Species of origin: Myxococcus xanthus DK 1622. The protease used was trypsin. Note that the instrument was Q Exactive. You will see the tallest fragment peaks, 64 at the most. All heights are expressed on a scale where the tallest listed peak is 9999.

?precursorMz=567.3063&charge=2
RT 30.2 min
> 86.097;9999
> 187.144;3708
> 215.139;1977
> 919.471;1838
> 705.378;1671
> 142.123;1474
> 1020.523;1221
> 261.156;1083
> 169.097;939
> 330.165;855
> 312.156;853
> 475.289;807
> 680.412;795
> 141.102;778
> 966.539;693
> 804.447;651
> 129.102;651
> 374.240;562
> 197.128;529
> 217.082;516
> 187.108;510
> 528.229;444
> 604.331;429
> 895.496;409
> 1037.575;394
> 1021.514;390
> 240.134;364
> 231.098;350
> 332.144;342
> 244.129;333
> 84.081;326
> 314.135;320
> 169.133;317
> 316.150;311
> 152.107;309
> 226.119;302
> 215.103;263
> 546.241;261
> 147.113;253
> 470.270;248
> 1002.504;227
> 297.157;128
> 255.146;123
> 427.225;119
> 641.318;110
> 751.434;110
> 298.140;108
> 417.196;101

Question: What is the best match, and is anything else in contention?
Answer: ITDVTETLNK
P(correct): 0.99

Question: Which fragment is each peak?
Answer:
  84.081 imm(K-NH3)
  86.097 imm(L/I)
  129.102 y1-H2O
  147.113 y1
  187.108 internal DV-CO
  187.144 a2
  197.128 b2-H2O
  215.103 internal DV
  215.139 b2
  217.082 internal TD
  231.098 internal TE
  244.129 y2-NH3
  261.156 y2
  298.140 internal TDV-H2O
  312.156 b3-H2O
  314.135 internal TET-H2O
  316.150 internal TDV
  330.165 b3
  332.144 internal TET
  374.240 y3
  417.196 internal TDVT
  475.289 y4
  604.331 y5
  641.318 b6-H2O
  705.378 y6
  804.447 y7
  919.471 y8
  1002.504 y9-H2O
  1020.523 y9

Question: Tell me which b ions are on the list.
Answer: b2 and b3.